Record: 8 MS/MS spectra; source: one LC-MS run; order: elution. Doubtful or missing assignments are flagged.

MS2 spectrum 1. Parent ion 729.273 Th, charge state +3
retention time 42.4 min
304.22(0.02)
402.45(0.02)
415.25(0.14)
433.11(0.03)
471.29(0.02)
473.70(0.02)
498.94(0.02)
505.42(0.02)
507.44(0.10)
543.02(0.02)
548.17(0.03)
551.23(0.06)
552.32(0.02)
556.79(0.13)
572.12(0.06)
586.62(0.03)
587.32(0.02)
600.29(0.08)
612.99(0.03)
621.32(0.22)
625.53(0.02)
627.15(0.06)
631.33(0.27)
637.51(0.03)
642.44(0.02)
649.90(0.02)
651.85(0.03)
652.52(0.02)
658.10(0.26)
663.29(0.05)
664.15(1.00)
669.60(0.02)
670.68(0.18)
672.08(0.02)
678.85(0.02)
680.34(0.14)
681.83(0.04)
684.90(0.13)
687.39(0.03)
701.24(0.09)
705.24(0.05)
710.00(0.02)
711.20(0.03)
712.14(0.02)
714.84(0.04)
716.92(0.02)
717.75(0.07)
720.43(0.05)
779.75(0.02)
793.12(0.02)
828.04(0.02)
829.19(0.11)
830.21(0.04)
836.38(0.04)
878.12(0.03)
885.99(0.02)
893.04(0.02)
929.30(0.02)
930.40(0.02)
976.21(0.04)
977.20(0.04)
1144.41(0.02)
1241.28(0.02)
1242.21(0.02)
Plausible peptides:
1) [TMT6plex]-DHS[Phospho]PTPS[Phospho]VFNS[Phospho]DEER: 55%
2) [TMT6plex]-DHS[Phospho]PT[Phospho]PSVFNS[Phospho]DEER: 20%
3) [TMT6plex]-DHSPT[Phospho]PS[Phospho]VFNS[Phospho]DEER: 20%
Same sequence; the site is what is uncertain.
Protein match: Pre-mRNA 3'-end-processing factor FIP1 (FIP1L1, Q6UN15)
Annotation for the first candidate: y2 at 304.22 | y3 at 433.11 | b7-H3PO4²⁺ at 507.44 | y4 at 548.17 | b3-H3PO4 at 551.23 | b3-H3PO4 isotope at 552.32 | b3-H2O at 631.33 | b10-H3PO4²⁺ at 687.39 | y6 at 829.19 | y6 isotope at 830.21 | b13-H3PO4²⁺ at 893.04 | y7 at 976.21 | y9-H3PO4 at 1144.41 | y9 at 1242.21

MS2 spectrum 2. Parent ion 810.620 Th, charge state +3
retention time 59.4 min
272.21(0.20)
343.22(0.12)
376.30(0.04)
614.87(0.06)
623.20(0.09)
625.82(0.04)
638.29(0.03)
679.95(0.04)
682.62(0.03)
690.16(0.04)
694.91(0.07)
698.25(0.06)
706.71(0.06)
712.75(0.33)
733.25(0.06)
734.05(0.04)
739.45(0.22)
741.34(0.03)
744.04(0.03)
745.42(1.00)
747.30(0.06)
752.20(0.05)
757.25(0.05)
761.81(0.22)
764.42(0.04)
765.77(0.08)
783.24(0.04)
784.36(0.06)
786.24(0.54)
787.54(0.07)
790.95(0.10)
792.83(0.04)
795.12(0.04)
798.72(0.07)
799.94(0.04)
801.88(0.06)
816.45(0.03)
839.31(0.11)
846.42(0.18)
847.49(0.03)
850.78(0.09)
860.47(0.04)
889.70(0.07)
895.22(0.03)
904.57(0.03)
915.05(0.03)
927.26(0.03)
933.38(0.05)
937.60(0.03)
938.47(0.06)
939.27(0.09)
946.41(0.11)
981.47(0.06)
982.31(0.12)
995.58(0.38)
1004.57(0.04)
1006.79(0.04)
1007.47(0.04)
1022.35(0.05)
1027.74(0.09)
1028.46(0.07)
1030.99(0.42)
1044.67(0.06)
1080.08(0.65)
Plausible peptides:
1) [TMT6plex]-MNEEIS[Phospho]S[Phospho]DS[Phospho]ESES[Phospho]LAPR: 85%
2) [TMT6plex]-MNEEIS[Phospho]S[Phospho]DS[Phospho]ES[Phospho]ESLAPR: 5%
Same sequence; the site is what is uncertain.
PTMs: a TMT 6/10/11-plex tag on the N-terminus, phosphorylation on S6, phosphorylation on S7, phosphorylation on S9 and phosphorylation on S13 | Explained intensity: 36% | Protein match: U3 small nucleolar RNA-interacting protein 2 (RRP9, O43818)
Annotation for the first candidate: y2 at 272.21 | y3 at 343.22 | y5 at 623.20 | y10²⁺ at 625.82 | b4 at 733.25 | y7-H3PO4 at 741.34 | b10-H3PO4²⁺ at 747.30 | b11-H3PO4²⁺ at 790.95 | y12²⁺ at 792.83 | y7 at 839.31 | b5 at 846.42 | b5 isotope at 847.49 | b13-H3PO4²⁺ at 939.27 | b14-H3PO4²⁺ at 995.58 | b15-H3PO4²⁺ at 1030.99 | b15²⁺ at 1080.08

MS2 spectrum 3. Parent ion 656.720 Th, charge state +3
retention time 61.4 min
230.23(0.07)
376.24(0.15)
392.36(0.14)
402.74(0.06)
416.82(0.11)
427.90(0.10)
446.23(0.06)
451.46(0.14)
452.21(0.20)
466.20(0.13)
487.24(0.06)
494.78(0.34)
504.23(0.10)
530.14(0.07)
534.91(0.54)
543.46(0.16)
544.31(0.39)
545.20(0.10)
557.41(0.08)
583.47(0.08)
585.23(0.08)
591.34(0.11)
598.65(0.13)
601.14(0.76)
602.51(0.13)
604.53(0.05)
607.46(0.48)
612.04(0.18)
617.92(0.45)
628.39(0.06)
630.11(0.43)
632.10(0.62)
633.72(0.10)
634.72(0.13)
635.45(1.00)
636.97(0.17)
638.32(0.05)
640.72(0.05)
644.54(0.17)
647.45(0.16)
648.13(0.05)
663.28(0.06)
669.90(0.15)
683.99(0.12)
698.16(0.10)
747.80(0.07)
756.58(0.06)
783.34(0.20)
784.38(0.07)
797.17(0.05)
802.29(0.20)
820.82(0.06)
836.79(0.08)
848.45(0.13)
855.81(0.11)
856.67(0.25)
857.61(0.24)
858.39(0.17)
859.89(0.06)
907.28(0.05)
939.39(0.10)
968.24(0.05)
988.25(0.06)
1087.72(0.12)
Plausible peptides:
1) [TMT6plex]-K[TMT6plex]ASSVGVLS[Phospho]PQK[TMT6plex]: 99%
PTMs: a TMT 6/10/11-plex tag on the N-terminus, a TMT 6/10/11-plex tag on K1, phosphorylation on S9 and a TMT 6/10/11-plex tag on K12 | Explained intensity: 34% | Protein match: HMG domain-containing protein 4 (HMGXB4, Q9UGU5)
Annotation: y1 at 376.24 | y5-H3PO4²⁺ at 392.36 | b4²⁺ at 416.82 | y2-NH3 at 487.24 | b6²⁺ at 494.78 | y2 at 504.23 | b7²⁺ at 544.31 | y3-H2O at 583.47 | b8²⁺ or y3 at 601.14 | b9-H3PO4²⁺ at 635.45 | b10-H3PO4²⁺ at 683.99 | b11-H3PO4²⁺ at 747.80 | y5-H3PO4 at 783.34 | y5-H3PO4 isotope at 784.38 | b11²⁺ at 797.17 | b7 at 1087.72

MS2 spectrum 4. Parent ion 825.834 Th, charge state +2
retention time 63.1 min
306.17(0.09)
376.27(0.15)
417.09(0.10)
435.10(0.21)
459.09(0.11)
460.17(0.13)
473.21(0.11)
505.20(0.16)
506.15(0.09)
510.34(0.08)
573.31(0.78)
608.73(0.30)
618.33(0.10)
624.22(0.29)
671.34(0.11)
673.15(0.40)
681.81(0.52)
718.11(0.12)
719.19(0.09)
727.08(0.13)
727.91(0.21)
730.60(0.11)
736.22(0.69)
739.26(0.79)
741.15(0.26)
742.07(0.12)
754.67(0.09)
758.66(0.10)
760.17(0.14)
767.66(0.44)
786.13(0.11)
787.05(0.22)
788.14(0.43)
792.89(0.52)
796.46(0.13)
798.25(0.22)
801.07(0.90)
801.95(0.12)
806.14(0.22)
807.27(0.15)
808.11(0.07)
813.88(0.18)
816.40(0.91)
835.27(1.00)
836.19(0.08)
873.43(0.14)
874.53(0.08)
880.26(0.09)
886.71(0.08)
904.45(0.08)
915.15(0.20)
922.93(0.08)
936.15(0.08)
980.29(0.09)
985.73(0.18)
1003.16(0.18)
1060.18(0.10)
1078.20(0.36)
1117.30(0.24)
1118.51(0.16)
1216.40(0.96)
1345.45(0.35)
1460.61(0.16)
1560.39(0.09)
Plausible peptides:
1) [TMT6plex]-DDIYVS[Phospho]DVEDDG: 99%
PTMs: a TMT 6/10/11-plex tag on the N-terminus and phosphorylation on S6 | Explained intensity: 41% | Protein match: pre-rRNA 2'-O-ribose RNA methyltransferase FTSJ3 (FTSJ3, Q8IY81)
Annotation: y4-H2O at 417.09 | y4 at 435.10 | b2 at 460.17 | b3 at 573.31 | y7-H3PO4 at 718.11 | b4 at 736.22 | parent-H2O²⁺ at 816.40 | b5 at 835.27 | b5 isotope at 836.19 | b6-H3PO4 at 904.45 | y8 at 915.15 | y9-H3PO4 at 980.29 | y9-H2O at 1060.18 | y9 at 1078.20 | b7 at 1117.30 | b8 at 1216.40 | b9 at 1345.45 | b10 at 1460.61

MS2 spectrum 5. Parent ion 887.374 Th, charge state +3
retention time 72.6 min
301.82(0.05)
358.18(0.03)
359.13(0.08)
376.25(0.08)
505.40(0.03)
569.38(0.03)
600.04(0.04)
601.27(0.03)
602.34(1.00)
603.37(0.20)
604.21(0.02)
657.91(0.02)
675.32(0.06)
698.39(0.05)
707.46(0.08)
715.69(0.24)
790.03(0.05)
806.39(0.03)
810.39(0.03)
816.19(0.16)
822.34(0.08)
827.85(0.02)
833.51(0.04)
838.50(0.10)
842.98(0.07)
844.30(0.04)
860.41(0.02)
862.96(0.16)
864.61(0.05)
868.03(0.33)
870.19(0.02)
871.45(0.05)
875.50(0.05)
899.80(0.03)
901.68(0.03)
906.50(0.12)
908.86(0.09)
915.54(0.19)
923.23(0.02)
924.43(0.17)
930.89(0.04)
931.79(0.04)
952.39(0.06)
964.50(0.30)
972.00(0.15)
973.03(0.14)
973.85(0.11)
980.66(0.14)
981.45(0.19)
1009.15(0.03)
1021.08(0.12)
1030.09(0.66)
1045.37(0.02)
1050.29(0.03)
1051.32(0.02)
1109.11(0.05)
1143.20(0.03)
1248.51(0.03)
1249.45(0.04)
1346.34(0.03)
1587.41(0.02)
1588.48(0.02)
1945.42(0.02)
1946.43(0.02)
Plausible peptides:
1) [TMT6plex]-EPLENS[Phospho]AS[Phospho]ESS[Phospho]DTELPEK[TMT6plex]: 40%
2) [TMT6plex]-EPLENS[Phospho]AS[Phospho]ES[Phospho]SDTELPEK[TMT6plex]: 30%
3) [TMT6plex]-EPLENS[Phospho]ASES[Phospho]S[Phospho]DTELPEK[TMT6plex]: 5%
4) [TMT6plex]-EPLENSAS[Phospho]ES[Phospho]S[Phospho]DTELPEK[TMT6plex]: 5%
Same sequence; the site is what is uncertain.
Protein match: Pituitary homeobox 1 (PITX1, P78337)
Annotation for the first candidate: y3²⁺ at 301.82 | y1 at 376.25 | y2 at 505.40 | b3 at 569.38 | y3 at 602.34 | y3 isotope at 603.37 | y9²⁺ at 657.91 | y4 at 715.69 | y5 at 844.30 | b13-H2O²⁺ at 899.80 | b13²⁺ at 908.86 | b14-H3PO4²⁺ at 924.43 | b7-H3PO4 at 952.39 | b14-H2O²⁺ at 964.50 | b15-H3PO4²⁺ at 980.66 | b15-H2O²⁺ at 1021.08 | b15²⁺ at 1030.09 | b7 at 1050.29 | b7 isotope at 1051.32 | b9-H3PO4 at 1248.51 | b9 at 1346.34

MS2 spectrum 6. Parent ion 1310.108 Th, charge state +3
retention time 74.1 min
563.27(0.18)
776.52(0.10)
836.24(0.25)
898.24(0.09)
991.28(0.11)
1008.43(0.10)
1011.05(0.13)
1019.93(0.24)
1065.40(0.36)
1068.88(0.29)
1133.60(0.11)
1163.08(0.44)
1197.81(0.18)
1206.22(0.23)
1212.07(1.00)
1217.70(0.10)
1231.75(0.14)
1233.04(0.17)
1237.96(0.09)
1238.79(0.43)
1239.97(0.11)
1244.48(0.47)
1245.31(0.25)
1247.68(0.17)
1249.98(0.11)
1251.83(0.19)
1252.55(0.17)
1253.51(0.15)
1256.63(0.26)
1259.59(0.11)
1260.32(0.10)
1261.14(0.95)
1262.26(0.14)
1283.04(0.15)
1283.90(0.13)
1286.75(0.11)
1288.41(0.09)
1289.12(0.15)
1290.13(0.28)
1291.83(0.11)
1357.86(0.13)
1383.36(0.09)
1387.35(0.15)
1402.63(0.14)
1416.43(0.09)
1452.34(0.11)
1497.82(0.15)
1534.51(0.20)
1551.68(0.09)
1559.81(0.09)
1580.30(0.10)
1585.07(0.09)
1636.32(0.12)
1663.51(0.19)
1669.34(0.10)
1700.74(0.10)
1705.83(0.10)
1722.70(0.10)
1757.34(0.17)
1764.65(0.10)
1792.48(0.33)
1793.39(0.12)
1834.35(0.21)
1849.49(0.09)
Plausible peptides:
1) [TMT6plex]-S[Phospho]DDTS[Phospho]DDDFM[Oxidation]EEGGEEDGGS[Phospho]DGMGGDGSEFLQR: 45%
2) [TMT6plex]-SDDT[Phospho]S[Phospho]DDDFM[Oxidation]EEGGEEDGGS[Phospho]DGMGGDGSEFLQR: 25%
3) [TMT6plex]-S[Phospho]DDT[Phospho]SDDDFM[Oxidation]EEGGEEDGGS[Phospho]DGMGGDGSEFLQR: 20%
Same sequence; the site is what is uncertain.
Protein match: Protein HEXIM1 (HEXIM1, O94992)
Annotation for the first candidate: y4 at 563.27 | y16-H3PO4²⁺ at 776.52 | y7 at 836.24 | y9 at 1008.43 | y21-H3PO4²⁺ at 1019.93 | y10 at 1065.40 | y21²⁺ at 1068.88 | y22²⁺ at 1133.60 | y23²⁺ or b19²⁺ at 1197.81 | b20-H3PO4²⁺ at 1231.75 | y12 at 1253.51 | b22-H2O²⁺ at 1357.86 | b23-H3PO4²⁺ at 1383.36 | b9 at 1387.35 | y26²⁺ at 1402.63 | b26-H3PO4²⁺ at 1497.82 | b10 at 1534.51 | b11 at 1663.51 | y17 or b31-H3PO4²⁺ at 1764.65 | b12 at 1792.48 | b12 isotope at 1793.39 | b13 at 1849.49

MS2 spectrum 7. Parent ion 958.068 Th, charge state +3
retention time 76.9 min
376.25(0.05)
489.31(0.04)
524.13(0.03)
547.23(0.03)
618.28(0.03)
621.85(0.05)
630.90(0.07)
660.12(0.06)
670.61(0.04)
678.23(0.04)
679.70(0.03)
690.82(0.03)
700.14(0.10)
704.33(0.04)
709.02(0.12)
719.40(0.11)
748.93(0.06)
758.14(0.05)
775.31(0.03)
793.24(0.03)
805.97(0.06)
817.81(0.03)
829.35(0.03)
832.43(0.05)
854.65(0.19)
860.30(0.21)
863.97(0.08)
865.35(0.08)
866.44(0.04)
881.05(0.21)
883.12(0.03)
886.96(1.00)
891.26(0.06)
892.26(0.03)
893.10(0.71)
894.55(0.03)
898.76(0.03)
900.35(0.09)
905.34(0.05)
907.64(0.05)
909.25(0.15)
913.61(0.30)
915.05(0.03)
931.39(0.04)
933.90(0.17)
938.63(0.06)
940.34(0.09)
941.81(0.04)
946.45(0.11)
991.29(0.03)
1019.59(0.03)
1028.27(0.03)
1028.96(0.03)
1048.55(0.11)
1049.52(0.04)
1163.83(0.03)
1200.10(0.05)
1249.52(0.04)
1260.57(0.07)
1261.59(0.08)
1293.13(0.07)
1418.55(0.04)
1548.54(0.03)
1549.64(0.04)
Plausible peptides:
1) [TMT6plex]-DTYS[Phospho]DRSGS[Phospho]SS[Phospho]PDSEITELK[TMT6plex]: 25%
2) [TMT6plex]-DT[Phospho]YSDRSGS[Phospho]SS[Phospho]PDSEITELK[TMT6plex]: 15%
3) [TMT6plex]-DTYS[Phospho]DRSGSS[Phospho]S[Phospho]PDSEITELK[TMT6plex]: 10%
4) [TMT6plex]-DTYS[Phospho]DRS[Phospho]GSSS[Phospho]PDSEITELK[TMT6plex]: 10%
Same sequence; the site is what is uncertain.
Annotation for the first candidate: y1 at 376.25 | y2 at 489.31 | b6²⁺ at 524.13 | b8-H3PO4²⁺ at 547.23 | y3 at 618.28 | b4-H3PO4 at 678.23 | b9²⁺ at 679.70 | y11-H3PO4²⁺ at 709.02 | y4 at 719.40 | b5-H3PO4 at 793.24 | b13-H3PO4²⁺ at 863.97 | b5 at 891.26 | b5 isotope at 892.26 | y14²⁺ at 913.61 | y15²⁺ at 991.29 | b16-H3PO4²⁺ at 1028.27 | y7 at 1048.55 | y7 isotope at 1049.52 | b19-H3PO4²⁺ at 1200.10

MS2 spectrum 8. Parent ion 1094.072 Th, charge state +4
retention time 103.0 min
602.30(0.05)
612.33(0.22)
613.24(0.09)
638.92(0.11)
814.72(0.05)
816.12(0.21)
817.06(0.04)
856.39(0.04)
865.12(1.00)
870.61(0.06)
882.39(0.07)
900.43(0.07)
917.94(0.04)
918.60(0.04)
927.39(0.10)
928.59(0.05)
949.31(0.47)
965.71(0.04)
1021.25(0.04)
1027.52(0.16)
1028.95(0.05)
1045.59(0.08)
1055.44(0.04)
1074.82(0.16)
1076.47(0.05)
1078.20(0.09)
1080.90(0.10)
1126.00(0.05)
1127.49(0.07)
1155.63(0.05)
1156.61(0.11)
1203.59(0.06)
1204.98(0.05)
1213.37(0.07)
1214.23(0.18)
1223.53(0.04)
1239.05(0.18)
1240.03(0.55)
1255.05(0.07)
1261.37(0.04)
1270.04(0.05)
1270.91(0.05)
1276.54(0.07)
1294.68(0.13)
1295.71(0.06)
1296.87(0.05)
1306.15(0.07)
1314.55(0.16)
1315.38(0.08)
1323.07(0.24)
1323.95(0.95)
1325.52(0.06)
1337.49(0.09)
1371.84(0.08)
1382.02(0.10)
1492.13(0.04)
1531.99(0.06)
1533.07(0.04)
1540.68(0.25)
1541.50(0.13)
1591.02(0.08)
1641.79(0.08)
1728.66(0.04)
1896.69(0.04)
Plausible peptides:
1) [TMT6plex]-TAPLPPASQTTPLQMALNGK[TMT6plex]PAPPPQSQS[Phospho]PEVEQLGR at M+1: 50%
2) [TMT6plex]-TAPLPPASQTTPLQMALN[Deamidated]GK[TMT6plex]PAPPPQS[Phospho]QSPEVEQLGR: 40%
Protein match: Nuclear pore complex protein Nup98-Nup96 (NUP98, P52948)
Annotation for the first candidate: y5 at 602.30 | b4 at 612.33 | b4 isotope at 613.24 | y15-H3PO4²⁺ or y14²⁺ at 816.12 | y15²⁺ at 865.12 | y8 at 927.39 | y8 isotope at 928.59 | y17²⁺ at 949.31 | y9-H2O at 1076.47 | y18²⁺ at 1127.49 | y20²⁺ at 1213.37 | b20²⁺ at 1239.05 | b11 at 1294.68 | b11 isotope at 1295.71 | b22²⁺ at 1323.07 | y15 at 1728.66 | y17 at 1896.69

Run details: Taxon: Homo sapiens. The study examines how short (3 h) amino acid withdrawal remodels the phosphoproteome of cytosolic and nuclear fractions of HEK293T cells. Fractionated samples from fed and starved cells were combined by TMT labelling, enriched for phosphopeptides and split into high-pH fractions. Sample conditions: strain: HEK293T; material: cells; extract: phosphopeptide enrichment (Fe-NTA); fraction: 1. Enzymatic digestion was performed using trypsin. Mass spectrometer Orbitrap Fusion Lumos, fragmentation CID. Expect fragment mass errors of up to 0.5 m/z.